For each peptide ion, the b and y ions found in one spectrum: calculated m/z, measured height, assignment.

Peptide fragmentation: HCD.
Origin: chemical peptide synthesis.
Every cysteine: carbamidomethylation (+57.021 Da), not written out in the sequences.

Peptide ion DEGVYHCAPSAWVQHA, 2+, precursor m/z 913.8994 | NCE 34
227.1139 : 100 <y2>
302.0983 : 47 <b3>
895.4421 : 44 <y8>
932.3567 : 37 <b8>
701.2889 : 32 <b6>
861.3196 : 27 <b7>
245.0768 : 26 <b2>
401.1667 : 25 <b4>
1187.4786 : 23 <b11>
454.2408 : 19 <y4>
355.1725 : 16 <y3>
1126.5099 : 15 <y10>
966.4792 : 15 <y9>
632.2880 : 14 <y11++>
1373.5579 : 13 <b12>
564.2300 : 10 <b5>
711.3573 : 8 <y6>
640.3202 : 8 <y5>
713.8197 : 8 <y12++>

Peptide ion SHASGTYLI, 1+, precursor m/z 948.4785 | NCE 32
225.0982 : 100 <b2>
296.1353 : 92 <b3>
704.2998 : 51 <b7>
541.2365 : 44 <b6>
817.3839 : 40 <b8>
383.1674 : 28 <b4>
440.1888 : 16 <b5>
861.4465 : 5 <y8>
245.1860 : 5 <y2>
408.2493 : 3 <y3>

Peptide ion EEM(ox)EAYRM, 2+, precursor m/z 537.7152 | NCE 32
540.2599 : 100 <y4>
669.3025 : 98 <y5>
469.2228 : 86 <y3>
306.1594 : 37 <y2>
816.3379 : 28 <y6>
408.6726 : 13 <y6++>
150.0583 : 7 <y1>
406.1279 : 5 <b3>
259.0925 : 4 <b2>
945.3805 : 2 <y7>
473.1939 : 1 <y7++>

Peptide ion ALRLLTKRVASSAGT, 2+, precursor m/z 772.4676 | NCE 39
341.2296 : 100 <b3>
185.1284 : 95 <b2>
1203.7056 : 75 <y12>
1090.6215 : 58 <y11>
977.5374 : 39 <y10>
567.3977 : 39 <b5>
476.8244 : 38 <b8++>
668.4454 : 30 <b6>
796.5403 : 30 <b7>
712.9384 : 29 <b14++>
876.4897 : 28 <y9>
454.3136 : 26 <b4>
177.0870 : 25 <y2>
120.0655 : 20 <y1>
748.3948 : 14 <y8>
736.9490 : 12 <y14++>
648.9092 : 10 <b12++>

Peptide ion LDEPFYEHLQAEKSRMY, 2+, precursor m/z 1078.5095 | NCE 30
899.9327 : 100 <y14++>
964.4540 : 49 <y15++>
1262.6310 : 32 <y10>
1012.4880 : 24 <y8>
1125.5721 : 24 <y9>
1391.6736 : 18 <y11>
777.8721 : 17 <y12++>
884.4294 : 17 <y7>
684.3497 : 14 <y5>
556.2548 : 11 <y4>
922.4523 : 10 <b15++>
1031.4469 : 10 <b8>
1021.9675 : 10 <y16++>
1144.5310 : 9 <b9>
1554.7369 : 9 <y12>
813.3923 : 9 <y6>
229.1183 : 8 <b2>
987.9725 : 7 <b16++>
696.3405 : 7 <y11++>
631.8192 : 7 <y10++>
894.3880 : 6 <b7>
1272.5895 : 6 <b10>
1701.8053 : 5 <y13>
765.3454 : 5 <b6>
602.2820 : 5 <b5>
1343.6266 : 5 <b11>
1798.8582 : 4 <y14>
851.4063 : 4 <y13++>
469.2228 : 4 <y3>
358.1609 : 3 <b3>
455.2137 : 3 <b4>